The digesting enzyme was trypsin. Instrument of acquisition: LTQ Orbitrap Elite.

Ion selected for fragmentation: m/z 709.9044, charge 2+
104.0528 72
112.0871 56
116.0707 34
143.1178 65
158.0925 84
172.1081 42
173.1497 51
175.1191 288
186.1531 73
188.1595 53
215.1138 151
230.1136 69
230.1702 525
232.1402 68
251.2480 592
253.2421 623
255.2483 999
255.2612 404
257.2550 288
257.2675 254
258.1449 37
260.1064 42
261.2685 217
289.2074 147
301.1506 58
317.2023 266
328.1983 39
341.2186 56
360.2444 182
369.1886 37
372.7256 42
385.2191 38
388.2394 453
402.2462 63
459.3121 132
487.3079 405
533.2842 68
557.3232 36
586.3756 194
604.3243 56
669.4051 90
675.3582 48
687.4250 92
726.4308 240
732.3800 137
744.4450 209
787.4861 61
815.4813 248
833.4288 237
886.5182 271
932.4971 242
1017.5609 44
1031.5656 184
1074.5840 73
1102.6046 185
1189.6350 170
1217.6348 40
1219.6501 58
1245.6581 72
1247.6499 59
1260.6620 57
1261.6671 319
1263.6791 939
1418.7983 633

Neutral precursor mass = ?
1417.794 Da = 2 × (m/z − 1.00728).

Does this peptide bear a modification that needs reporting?
Yes, specifically a TMT 6/10/11-plex tag on the N-terminus.

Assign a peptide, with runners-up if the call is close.
[TMT6plex]-SAVVTGAAMGIGR
Estimated confidence: 99%

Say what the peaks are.
104.0528 -> immonium M, 112.0871 -> immonium R-NH3, 158.0925 -> y1-NH3, 175.1191 -> y1, 215.1138 -> y2-NH3, 230.1136 -> int TGA, 230.1702 -> tag ion, 232.1402 -> y2, 258.1449 -> int VTG, 260.1064 -> int AMG, 289.2074 -> a1, 301.1506 -> int TGAA, 317.2023 -> b1, 328.1983 -> y3-NH3, 360.2444 -> a2, 385.2191 -> y4-NH3, 388.2394 -> b2, 402.2462 -> y4, 459.3121 -> a3, 487.3079 -> b3, 533.2842 -> y5, 586.3756 -> b4, 604.3243 -> y6, 675.3582 -> y7, 687.4250 -> b5, 726.4308 -> b6-H2O, 732.3800 -> y8, 744.4450 -> b6, 787.4861 -> a7, 815.4813 -> b7, 833.4288 -> y9, 886.5182 -> b8, 932.4971 -> y10, 1017.5609 -> b9, 1031.5656 -> y11, 1074.5840 -> b10, 1102.6046 -> y12, 1418.7983 -> precursor